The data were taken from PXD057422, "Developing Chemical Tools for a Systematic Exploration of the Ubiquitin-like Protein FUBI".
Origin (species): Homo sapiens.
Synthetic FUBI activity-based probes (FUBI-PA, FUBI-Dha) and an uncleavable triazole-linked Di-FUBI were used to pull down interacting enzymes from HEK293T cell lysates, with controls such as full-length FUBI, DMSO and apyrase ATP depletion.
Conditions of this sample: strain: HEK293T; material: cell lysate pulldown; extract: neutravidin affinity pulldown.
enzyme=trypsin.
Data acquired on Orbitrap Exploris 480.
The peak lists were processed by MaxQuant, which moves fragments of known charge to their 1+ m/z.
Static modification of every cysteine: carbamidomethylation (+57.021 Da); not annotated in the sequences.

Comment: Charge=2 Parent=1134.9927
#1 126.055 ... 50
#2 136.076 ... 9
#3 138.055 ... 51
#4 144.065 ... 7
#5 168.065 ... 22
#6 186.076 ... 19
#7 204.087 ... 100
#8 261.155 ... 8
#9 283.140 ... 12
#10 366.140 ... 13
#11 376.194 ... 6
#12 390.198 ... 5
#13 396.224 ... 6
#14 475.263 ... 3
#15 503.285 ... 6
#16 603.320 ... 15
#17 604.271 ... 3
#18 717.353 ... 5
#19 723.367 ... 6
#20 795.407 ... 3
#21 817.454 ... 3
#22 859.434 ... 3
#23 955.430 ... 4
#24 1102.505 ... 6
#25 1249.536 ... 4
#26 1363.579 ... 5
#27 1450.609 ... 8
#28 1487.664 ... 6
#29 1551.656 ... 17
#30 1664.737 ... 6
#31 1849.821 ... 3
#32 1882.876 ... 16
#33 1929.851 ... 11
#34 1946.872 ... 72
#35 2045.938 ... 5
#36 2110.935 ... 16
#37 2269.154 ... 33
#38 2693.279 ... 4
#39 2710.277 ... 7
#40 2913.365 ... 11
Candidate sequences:
1. SAYPGQITSN(+0.98)M(+15.99)FCAGYLEGGK with an M+1 precursor, 90%
Mods: deamidation on N10 and oxidation on M11; Intensity explained: 37%; Measured neutral mass: 2267.971 Da (M+1 peak); Residues whose order the peaks leave open: S1-Y3, G5-Q6, N10-A14, G15-Y16, G19-K21
Ion assignments:
136.08,imm Y
261.16,y3+
283.14,internal PGQ
390.20,y4+
396.22,internal PGQI
503.29,y5+
604.27,b6+
717.35,b7+
723.37,y7+
1102.51,precursor-CH4SO++
1363.58,y12+
1450.61,y13+
1487.66,y14-CH4SO+
1551.66,y14+
1664.74,y15+
1849.82,y17+
1882.88,y18-CH4SO+
1929.85,y18-NH3+
1946.87,y18+
2045.94,y19-CH4SO+